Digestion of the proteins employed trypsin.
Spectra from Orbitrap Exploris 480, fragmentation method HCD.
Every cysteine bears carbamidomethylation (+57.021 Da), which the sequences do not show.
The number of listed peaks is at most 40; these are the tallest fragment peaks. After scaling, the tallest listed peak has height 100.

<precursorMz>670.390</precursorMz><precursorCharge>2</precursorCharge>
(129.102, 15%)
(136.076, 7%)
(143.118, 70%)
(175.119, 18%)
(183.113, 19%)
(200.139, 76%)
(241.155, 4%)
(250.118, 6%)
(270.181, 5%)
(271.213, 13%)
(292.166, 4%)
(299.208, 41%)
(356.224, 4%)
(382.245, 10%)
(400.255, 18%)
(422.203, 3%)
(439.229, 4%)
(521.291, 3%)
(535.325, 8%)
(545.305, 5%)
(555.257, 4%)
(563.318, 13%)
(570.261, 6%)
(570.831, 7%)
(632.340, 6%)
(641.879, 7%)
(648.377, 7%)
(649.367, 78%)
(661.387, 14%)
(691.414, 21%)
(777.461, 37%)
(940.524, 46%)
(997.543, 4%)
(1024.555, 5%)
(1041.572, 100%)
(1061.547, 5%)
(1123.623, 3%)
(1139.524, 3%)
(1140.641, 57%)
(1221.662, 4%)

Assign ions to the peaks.
y1 +R: 175.119
y3 +YT: 439.229
y5 +PL: 649.367
y6 +K: 777.461
y7 +Y: 940.524
y8 +T: 1041.572
y8^2: 521.291
y10^2 +KI: 641.879
b3 +GKI: 299.208
b4 +T: 400.255
b5 +Y: 563.318
b6 +K: 691.414
y3-NH3: 422.203
y5-NH3: 632.340
y8-NH3: 1024.555
b4-H2O: 382.245
b5-H2O: 545.305
a3: 271.213
a5: 535.325
precursor-H2O^2: 661.387
int YK: 292.166
immonium Y: 136.076

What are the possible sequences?
GKITYKPLYTR
ID confidence: 0.99
Other candidates: none found

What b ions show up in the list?
b3, b4, b5 and b6.

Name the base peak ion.
m/z 1041.572 represents y8, namely the last 8 residues (TYKPLYTR), charge 1+.

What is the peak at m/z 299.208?
At m/z 299.208: b3, corresponding to the first 3 residues (GKI), charge 1+.

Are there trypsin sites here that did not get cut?
Missed cleavages: 1; C-terminal to K2.